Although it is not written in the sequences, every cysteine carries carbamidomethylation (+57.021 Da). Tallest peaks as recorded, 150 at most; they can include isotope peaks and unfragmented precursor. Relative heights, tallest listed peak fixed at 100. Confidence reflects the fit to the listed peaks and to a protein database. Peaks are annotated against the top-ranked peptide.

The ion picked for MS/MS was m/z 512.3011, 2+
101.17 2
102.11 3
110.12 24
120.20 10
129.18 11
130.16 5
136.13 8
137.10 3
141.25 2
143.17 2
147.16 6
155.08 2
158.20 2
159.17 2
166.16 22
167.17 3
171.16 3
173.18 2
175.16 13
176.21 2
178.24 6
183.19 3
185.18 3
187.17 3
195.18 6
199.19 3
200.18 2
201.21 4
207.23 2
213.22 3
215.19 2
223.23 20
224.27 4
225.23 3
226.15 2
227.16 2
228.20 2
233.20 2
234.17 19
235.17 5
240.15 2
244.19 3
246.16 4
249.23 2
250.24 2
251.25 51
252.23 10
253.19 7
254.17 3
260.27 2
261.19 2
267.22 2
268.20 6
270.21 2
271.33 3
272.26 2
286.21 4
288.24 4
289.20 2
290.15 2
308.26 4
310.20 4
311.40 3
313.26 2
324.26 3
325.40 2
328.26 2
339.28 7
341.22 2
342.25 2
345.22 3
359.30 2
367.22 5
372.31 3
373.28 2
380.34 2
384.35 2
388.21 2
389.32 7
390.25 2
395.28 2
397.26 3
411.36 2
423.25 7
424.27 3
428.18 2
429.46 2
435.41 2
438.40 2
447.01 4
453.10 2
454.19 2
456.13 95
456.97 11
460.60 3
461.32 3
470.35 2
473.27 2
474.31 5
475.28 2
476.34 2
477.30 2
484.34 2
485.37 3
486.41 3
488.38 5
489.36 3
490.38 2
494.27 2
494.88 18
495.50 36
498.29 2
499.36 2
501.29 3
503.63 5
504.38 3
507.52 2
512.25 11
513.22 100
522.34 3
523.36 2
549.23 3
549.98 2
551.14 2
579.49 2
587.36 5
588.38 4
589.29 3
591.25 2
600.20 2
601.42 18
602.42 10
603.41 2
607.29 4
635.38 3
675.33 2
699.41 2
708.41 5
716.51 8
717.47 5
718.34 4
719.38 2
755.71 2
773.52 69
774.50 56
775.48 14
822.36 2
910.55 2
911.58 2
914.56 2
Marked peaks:
| m/z | ion |
|---|---|
| 175.16 | y1 +R |
| 288.24 | y2 +I |
| 389.32 | y3 +T |
| 488.38 | y4 +V |
| 601.42 | y5 +L |
| 716.51 | y6 +D |
| 773.52 | y7 +G |
| 910.55 | y8 +H |
| 456.13 | y8^2+ |
| 251.25 | b2 +LH |
| 308.26 | b3 +G |
| 423.25 | b4 +D |
| 635.38 | b6 +LV |
| 372.31 | y3-NH3 |
| 234.17 | b2-NH3 |
| 223.23 | a2 |
| 110.12 | H immonium |
| 390.25 | y3 iso1 |
| 602.42 | y5 iso1 |
Proposed sequence: LHGDLVTIR
Probability correct: 0.99
Theoretical neutral mass: 1022.5873 Da; Mass error: +0.4 ppm; Cleavages seen: 8 of 8; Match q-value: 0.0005; Protein: Titin (TTN, Q8WZ42); Location: 29979-29987; Precursor neutral mass: 1022.588 Da

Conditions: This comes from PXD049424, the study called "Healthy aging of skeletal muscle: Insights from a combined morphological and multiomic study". organism=Homo sapiens. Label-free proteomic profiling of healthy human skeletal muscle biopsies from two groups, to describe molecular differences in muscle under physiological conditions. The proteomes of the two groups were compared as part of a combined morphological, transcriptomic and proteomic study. The sample: material: skeletal muscle biopsy; clinical group: healthy (no neuromuscular disorder); extract: whole tissue protein lysate, tryptic digest. For digestion, trypsin was used. Acquired on Orbitrap Fusion Lumos with HCD. MS2 resolution: low (0.5 m/z tolerance).